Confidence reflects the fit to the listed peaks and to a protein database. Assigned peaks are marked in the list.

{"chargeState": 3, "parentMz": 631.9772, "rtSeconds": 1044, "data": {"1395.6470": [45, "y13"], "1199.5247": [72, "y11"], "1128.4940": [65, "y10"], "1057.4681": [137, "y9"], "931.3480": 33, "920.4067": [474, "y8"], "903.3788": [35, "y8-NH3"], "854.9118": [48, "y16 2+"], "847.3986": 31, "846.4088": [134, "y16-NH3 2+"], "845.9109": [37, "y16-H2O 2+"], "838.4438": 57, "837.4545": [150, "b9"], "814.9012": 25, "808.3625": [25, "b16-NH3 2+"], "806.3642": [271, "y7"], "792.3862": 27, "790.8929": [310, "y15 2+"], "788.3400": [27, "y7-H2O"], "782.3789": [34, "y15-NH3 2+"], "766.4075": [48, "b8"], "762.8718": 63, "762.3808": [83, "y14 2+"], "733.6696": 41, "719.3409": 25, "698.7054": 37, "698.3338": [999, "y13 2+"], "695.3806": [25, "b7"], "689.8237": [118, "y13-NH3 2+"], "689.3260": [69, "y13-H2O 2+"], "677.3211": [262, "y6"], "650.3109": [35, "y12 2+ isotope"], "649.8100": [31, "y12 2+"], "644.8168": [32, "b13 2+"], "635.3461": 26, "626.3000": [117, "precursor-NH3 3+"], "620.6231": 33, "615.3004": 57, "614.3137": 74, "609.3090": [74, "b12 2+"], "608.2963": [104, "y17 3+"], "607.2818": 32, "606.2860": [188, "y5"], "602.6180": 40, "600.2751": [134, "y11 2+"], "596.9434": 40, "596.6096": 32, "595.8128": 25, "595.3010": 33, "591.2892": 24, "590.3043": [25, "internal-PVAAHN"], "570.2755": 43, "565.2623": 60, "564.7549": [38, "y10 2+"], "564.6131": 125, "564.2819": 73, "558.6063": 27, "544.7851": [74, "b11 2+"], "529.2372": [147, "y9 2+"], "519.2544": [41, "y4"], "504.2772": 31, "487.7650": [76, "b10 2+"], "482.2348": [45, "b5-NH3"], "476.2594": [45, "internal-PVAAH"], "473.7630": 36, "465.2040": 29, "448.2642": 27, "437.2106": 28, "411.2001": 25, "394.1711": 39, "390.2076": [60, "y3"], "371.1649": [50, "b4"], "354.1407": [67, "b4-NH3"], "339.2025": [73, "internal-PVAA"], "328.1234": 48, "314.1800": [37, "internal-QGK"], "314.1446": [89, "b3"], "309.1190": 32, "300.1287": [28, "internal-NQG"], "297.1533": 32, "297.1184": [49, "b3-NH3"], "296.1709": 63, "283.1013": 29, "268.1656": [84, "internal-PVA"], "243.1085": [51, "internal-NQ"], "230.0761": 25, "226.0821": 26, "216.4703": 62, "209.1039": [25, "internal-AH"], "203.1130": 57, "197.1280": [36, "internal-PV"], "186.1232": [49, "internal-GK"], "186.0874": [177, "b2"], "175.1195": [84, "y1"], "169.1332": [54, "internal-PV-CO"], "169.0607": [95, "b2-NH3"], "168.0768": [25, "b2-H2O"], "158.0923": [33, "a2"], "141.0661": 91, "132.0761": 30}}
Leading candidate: ANQGKPVAAHNEASEQSR, very strong, 99%
Theoretical neutral mass: 1892.9089 Da
Mass error: +0.5 ppm
Bonds covered: 16 of 17
From protein: non-specific serine/threonine protein kinase (Esi_0174_0014, D8LGL7)
Protein positions: 324-341
Neutral mass: 1892.910 Da
Order taken from the database: Q16-S17

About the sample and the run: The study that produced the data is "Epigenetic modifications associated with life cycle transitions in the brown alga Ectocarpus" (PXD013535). Species: Ectocarpus siliculosus. Recorded for this sample: strain: Ec32; material: histones from isolated nuclei; extract: acid-extracted histones, SDS-PAGE gel band, protease digest. Digest: trypsin. The instrument was Q Exactive HF-X, and the fragmentation method was HCD.